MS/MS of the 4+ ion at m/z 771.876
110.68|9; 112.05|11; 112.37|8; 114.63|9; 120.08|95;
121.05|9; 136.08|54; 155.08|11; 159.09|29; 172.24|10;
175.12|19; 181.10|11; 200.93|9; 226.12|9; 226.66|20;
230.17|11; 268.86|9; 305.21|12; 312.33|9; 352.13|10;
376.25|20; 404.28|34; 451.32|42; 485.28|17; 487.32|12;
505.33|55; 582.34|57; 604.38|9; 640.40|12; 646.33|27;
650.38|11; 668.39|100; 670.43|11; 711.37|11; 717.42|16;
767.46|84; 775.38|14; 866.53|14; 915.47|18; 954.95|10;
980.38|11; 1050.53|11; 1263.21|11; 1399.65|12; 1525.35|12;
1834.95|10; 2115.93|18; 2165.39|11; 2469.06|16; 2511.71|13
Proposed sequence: [TMTpro]-VTYVVLDEADRMFDM[Oxidation]GFEPQVM[Oxidation]R (confidence 0.65); alternatively [TMTpro]-VTYVVLDEADRM[Oxidation]FDMGFEPQVM[Oxidation]R (confidence 0.20)
What each peak is (best match): {"immonium F": 120.08, "immonium Y": 136.08, "y1": 175.12, "int(PQ)": 226.12, "tag ion": 305.21, "int(M[Oxidation]GF)": 352.13, "b1": 404.28, "y4-64": 485.28, "b2-18": 487.32, "b2": 505.33, "y5-64": 582.34, "a3": 640.40, "y5": 646.33, "b3-18": 650.38, "b3": 668.39, "b4": 767.46, "y6": 775.38, "b5": 866.53, "y8-64": 915.47}

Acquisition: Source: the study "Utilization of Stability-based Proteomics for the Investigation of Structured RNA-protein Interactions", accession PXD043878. The sample under study is from Homo sapiens. Conditions of this sample: strain: LNCaP; material: nuclear lysate. The digesting enzyme was trypsin. Precursors were fragmented using HCD; instrument: Orbitrap Exploris 480.